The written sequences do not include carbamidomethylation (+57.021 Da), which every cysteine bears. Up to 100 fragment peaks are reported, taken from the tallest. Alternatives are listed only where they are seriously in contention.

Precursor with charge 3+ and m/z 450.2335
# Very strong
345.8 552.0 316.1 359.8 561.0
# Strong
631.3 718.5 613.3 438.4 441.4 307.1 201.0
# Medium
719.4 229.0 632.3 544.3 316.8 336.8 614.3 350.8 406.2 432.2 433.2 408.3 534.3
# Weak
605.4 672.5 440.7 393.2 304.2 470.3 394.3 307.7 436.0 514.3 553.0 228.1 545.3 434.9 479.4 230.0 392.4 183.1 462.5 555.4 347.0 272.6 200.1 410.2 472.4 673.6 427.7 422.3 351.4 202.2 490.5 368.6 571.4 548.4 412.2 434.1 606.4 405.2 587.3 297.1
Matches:
  DLYRGLPTEER: 99%
Modified residues: none
Chemical formula: C58H93N17O20
Monoisotopic mass: 1347.6783 Da
Share of listed intensity explained: 48%
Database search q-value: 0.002
Source protein: PDZ domain-containing protein 8 (Pdzd8, B9EJ80)
Residues: 1015-1025
Order taken from the database: D1-L2, Y3-G5, T8-E9, E10-R11
Peak labels: 229.0 b2 | 304.2 y2 | 307.1 y5-H2O++ | 316.1 y5++ | 350.8 b6-H2O++ | 359.8 b6++ | 408.3 b7++ | 470.3 y8-H2O++ | 514.3 b9-H2O++ | 534.3 y4 | 561.0 y9++ | 605.4 b5 | 606.4 b5 iso1 | 631.3 y5 | 632.3 y5 iso1 | 718.5 b6 | 719.4 b6 iso1

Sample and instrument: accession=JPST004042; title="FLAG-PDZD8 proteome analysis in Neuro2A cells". Species: Mus musculus. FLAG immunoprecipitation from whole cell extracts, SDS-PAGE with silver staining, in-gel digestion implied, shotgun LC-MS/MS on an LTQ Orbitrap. Conditions of this sample: strain: Neuro2A; material: cells; extract: anti-FLAG immunoprecipitate, SDS-PAGE separated. The peptides come from proteins digested with trypsin. Data were collected on LTQ Orbitrap. MS2 resolution: low (0.5 m/z tolerance).